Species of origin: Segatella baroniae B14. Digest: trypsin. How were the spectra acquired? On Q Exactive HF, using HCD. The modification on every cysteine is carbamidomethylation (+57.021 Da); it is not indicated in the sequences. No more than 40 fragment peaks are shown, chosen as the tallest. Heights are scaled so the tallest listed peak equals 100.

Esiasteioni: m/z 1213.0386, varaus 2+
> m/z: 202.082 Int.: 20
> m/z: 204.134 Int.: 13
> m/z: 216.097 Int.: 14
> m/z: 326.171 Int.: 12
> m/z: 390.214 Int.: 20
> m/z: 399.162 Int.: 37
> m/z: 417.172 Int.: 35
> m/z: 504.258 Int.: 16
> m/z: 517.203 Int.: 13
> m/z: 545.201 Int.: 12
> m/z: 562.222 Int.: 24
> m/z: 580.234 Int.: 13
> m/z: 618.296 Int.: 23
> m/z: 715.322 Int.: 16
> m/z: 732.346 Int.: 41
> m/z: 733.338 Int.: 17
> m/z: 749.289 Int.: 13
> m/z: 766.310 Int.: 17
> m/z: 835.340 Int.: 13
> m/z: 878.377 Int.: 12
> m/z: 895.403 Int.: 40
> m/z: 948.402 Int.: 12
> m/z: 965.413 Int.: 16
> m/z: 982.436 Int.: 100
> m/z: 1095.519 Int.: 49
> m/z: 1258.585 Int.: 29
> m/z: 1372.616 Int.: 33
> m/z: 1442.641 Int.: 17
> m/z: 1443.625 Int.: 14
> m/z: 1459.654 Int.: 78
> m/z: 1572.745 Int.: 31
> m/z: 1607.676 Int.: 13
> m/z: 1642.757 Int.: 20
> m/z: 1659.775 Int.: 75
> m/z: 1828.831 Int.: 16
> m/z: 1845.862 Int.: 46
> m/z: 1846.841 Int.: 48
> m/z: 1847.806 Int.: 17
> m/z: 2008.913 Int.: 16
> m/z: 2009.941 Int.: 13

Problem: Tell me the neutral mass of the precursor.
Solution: 2424.063 Da; that is (m/z − 1.00728) times 2.

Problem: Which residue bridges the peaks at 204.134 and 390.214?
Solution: gap=186.080; residue=tryptophan (W); residue mass=186.079

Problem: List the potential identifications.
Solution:
1. NSNTYWSLSNYLSYNNNWGK 99%

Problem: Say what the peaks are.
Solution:
204.134	y2
390.214	y3
504.258	y4
618.296	y5
732.346	y6
895.403	y7
982.436	y8
1095.519	y9
1258.585	y10
1372.616	y11
1459.654	y12
1572.745	y13
1659.775	y14
1845.862	y15
2008.913	y16
202.082	b2
417.172	b4
580.234	b5
766.310	b6
715.322	y6-17
878.377	y7-17
965.413	y8-17
1442.641	y12-17
1642.757	y14-17
1828.831	y15-17
399.162	b4-18
562.222	b5-18
749.289	b6-17
835.340	b7-18
216.097	NT internal

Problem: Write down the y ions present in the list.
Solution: y2, y3, y4, y5, y6, y7, y8, y9, y10, y11, y12, y13, y14, y15 and y16.

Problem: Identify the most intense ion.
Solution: m/z 982.436 is identified as y8, representing the last 8 residues (SYNNNWGK), charge 1+.